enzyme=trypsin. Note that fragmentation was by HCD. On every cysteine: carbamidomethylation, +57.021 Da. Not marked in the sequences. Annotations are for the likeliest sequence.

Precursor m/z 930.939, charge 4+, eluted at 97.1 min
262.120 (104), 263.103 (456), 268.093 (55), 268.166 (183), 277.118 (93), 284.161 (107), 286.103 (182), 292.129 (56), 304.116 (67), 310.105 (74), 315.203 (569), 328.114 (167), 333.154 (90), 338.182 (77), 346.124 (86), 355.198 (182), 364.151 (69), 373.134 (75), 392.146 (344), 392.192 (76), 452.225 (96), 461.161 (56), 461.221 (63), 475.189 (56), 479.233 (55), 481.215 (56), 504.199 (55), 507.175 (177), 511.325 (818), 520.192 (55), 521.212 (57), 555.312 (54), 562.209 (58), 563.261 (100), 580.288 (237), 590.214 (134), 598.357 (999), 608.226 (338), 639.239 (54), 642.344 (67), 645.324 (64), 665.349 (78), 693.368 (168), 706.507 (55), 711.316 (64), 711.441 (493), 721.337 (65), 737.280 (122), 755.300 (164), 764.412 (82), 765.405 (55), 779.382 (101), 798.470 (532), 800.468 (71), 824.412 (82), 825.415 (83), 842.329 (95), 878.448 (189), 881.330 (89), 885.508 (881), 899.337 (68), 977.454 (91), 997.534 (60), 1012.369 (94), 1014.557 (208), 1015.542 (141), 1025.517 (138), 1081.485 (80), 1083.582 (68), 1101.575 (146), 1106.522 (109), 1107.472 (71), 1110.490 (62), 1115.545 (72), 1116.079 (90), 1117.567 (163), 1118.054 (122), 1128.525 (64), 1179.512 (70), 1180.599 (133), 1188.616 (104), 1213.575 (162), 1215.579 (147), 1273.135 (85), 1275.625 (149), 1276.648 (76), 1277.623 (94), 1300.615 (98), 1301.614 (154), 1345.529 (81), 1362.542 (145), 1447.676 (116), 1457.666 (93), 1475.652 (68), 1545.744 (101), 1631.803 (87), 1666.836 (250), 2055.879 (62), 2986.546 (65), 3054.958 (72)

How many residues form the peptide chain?
Peptide length = 34 residues.

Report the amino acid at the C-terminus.
Residue: lysine (K).

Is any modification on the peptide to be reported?
No reportable modification.

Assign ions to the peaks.
y3 +APK	315.203
y5 +PV	511.325
y6 +S	598.357
y7 +L	711.441
y8 +S	798.470
y9 +S	885.508
y10 +E	1014.557
y11 +S	1101.575
y12 +S	1188.616
y16	1666.836
b2 +DF	263.103
b3 +E	392.146
b4 +D	507.175
b5 +T	608.226
b6 +F	755.300
b7 +S	842.329
b8 +G	899.337
b12	1362.542
y10-NH3	997.534
y11-H2O	1083.582
y16-NH3^2	825.415
b5-H2O	590.214
b6-H2O	737.280
b8-H2O	881.330
b9-H2O	1012.369
a3	364.151
FN internal	262.120
PVA internal	268.166
FE internal	277.118
SPV internal	284.161
SSE-H2O internal	286.103
FSG internal	292.129
SSE internal	304.116
EDT-H2O internal	328.114
FNA internal	333.154
THV internal	338.182
EDT internal	346.124
SPVA internal	355.198
NTHV internal	452.225
PFFS internal	479.233
QNTH internal	481.215

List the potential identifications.
DFEDTFSGMFNAIQNTHVPFFSSSESSLSPVAPK
Probability correct: 99%

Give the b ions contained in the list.
b2, b3, b4, b5, b6, b7, b8 and b12.

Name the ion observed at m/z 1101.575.
The peak at m/z 1101.575 belongs to y11, i.e. the last 11 residues (SESSLSPVAPK), charge 1+.

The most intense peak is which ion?
m/z 598.357 is assigned as y6, that is, the last 6 residues (SPVAPK), charge 1+.